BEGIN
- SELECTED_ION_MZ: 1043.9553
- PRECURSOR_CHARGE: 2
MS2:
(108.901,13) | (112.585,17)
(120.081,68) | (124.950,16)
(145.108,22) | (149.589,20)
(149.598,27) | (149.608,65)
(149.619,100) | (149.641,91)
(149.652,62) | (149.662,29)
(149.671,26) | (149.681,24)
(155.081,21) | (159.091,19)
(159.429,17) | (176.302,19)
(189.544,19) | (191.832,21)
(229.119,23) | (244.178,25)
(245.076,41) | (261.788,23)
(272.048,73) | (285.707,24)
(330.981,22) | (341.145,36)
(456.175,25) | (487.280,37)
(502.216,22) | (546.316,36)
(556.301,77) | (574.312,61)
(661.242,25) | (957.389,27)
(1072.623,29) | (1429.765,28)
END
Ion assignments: 556.30 is b4-H2O, 120.08 is Imm-F, 574.31 is b4, 487.28 is b3, 546.32 is a4, 341.15 is internal-PGGE, 957.39 is y8, 244.18 is b1, 456.18 is internal-PGGED, 145.11 is tag ion, 159.09 is Imm-W
Peptide: (+144.10)-VWGSPGGEDTGDLDEFDF, weak, 60%; or something else, weak, 40%
Observed mass: 2085.896 Da

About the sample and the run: The sample under study is from Mus musculus. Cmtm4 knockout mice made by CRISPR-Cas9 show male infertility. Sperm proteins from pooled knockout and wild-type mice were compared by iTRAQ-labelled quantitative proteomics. Recorded for this sample: material: sperm; itraq mix: Cmtm4 knockout and wild type. The protease here was trypsin. Note that the instrument was Q Exactive.